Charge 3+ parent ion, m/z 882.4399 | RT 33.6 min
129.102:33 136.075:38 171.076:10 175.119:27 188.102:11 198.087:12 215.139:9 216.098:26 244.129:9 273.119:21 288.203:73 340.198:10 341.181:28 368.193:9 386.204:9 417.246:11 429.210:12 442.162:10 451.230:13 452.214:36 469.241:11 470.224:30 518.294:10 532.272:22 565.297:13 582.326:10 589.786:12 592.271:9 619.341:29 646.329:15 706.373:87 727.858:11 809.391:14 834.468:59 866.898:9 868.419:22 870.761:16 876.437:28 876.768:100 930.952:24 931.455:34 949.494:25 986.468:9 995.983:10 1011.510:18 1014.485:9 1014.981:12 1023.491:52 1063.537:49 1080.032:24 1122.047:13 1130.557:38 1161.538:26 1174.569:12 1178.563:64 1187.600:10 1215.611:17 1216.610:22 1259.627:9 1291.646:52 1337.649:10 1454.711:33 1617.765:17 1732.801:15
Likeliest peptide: QSGLTLGQKDYYLDNDKSTTEIR (very high)
Modifications: none | Chemical formula: C113H181N31O42 | Error: -0.1 ppm | Bonds covered: 20 of 22 | Measured neutral mass: 2644.298 Da
Assigned peaks:
| m/z | ion |
|---|---|
| 136.075 | imm(Y) |
| 175.119 | y1 |
| 188.102 | a2 |
| 198.087 | b2-H2O |
| 215.139 | int(LT) |
| 216.098 | b2 |
| 244.129 | int(KD) |
| 273.119 | b3 |
| 288.203 | y2 |
| 368.193 | b4-H2O |
| 386.204 | b4 |
| 417.246 | y3 |
| 429.210 | int(GQKD) |
| 442.162 | int(DYY) |
| 469.241 | b5-H2O |
| 470.224 | b5-NH3 |
| 518.294 | y4 |
| 532.272 | y9²⁺ |
| 582.326 | b6-H2O |
| 589.786 | y10²⁺ |
| 619.341 | y5 |
| 646.329 | y11²⁺ |
| 706.373 | y6 |
| 727.858 | y12²⁺ |
| 809.391 | y13²⁺ |
| 834.468 | y7 |
| 866.898 | y14²⁺ |
| 876.437 | precursor-H2O³⁺ |
| 876.768 | precursor-NH3³⁺ |
| 930.952 | y15²⁺ |
| 931.455 | y15²⁺+i |
| 949.494 | y8 |
| 986.468 | y16-NH3²⁺ |
| 1011.510 | b10-NH3 |
| 1014.485 | y17-H2O²⁺ |
| 1014.981 | y17-NH3²⁺ |
| 1023.491 | y17²⁺ |
| 1063.537 | y9 |
| 1080.032 | y18²⁺ |
| 1122.047 | y19-NH3²⁺ |
| 1130.557 | y19²⁺ |
| 1161.538 | y10-NH3 |
| 1174.569 | b11-NH3 |
| 1178.563 | y10 |
| 1215.611 | y21²⁺ |
| 1291.646 | y11 |
| 1454.711 | y12 |
| 1617.765 | y13 |
| 1732.801 | y14 |

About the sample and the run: The sample under study is from Prevotella intermedia ATCC 25611 = DSM 20706. Sample conditions: strain: ATCC 25611. Digested with trypsin. Which instrument? Orbitrap Fusion Lumos.